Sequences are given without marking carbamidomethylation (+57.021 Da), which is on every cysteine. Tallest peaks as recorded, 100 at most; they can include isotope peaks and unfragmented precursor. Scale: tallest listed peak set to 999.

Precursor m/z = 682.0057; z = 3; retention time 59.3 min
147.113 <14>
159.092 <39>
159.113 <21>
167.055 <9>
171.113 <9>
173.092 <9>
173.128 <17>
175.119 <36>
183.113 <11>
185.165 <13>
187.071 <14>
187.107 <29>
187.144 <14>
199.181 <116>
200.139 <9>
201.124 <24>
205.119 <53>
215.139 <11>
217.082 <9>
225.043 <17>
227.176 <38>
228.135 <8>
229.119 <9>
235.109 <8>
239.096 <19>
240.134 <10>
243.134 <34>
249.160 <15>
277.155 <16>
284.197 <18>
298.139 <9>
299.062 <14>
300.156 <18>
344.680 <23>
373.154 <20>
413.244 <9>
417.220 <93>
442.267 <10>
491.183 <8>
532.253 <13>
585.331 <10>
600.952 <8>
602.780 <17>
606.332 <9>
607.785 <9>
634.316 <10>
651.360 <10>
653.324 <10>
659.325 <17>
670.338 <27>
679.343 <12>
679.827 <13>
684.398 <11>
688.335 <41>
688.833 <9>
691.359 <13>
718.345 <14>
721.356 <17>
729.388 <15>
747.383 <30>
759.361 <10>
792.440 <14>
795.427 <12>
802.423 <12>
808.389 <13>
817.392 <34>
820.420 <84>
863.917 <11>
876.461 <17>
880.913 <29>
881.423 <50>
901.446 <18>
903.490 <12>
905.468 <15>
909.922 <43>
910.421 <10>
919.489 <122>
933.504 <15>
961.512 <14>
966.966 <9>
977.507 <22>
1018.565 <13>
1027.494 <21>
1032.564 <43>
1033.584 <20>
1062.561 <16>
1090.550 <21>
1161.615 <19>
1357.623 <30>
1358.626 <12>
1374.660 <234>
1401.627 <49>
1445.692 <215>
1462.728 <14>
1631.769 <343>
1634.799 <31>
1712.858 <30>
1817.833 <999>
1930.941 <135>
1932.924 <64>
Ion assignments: y16 = 1817.83, y14 = 1631.77, y12 = 1374.66, y13 = 1445.69, y17 = 1930.94, a2 = 199.18, y4 = 417.22, y6 = 688.34, imm. W = 159.09, b2 = 227.18, y1 = 175.12, y12-NH3 = 1357.62, y15++ = 880.91, y6-H2O = 670.34, internal LD-CO = 201.12, y6++ = 344.68, y9-NH3 = 1027.49, internal GEW = 373.15, b3 = 284.20, internal LGE = 300.16, y10++ = 602.78, y11++ = 659.33, internal GE = 187.07, y5 = 532.25, y12-NH3 13C = 1358.63, b4 = 413.24, internal LG = 171.11, internal LD = 229.12
Interpretation: LLGEWAGLCQLDRDGNAR (confidence 99%)
Share of listed intensity explained: 64%
Bonds covered: 12 of 17
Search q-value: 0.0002
Source protein: Small ribosomal subunit protein eS12 (RPS12, Q5ADQ6)
Residues: 96-113
Measured neutral mass: 2042.995 Da
Residues whose order the peaks leave open: C9-D12, G15-A17

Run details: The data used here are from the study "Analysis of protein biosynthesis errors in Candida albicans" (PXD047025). Derived from Candida albicans. Glass-bead lysis, then 12% SDS-PAGE with 8 gel fractions per lane and in-gel tryptic digestion. C18 nanoLC with a 92 min gradient on a Q Exactive, DDA top-10 HCD. Reinjections used exclusion lists of the most abundant peptides. Proteolytic enzyme: trypsin. The instrument was Q Exactive.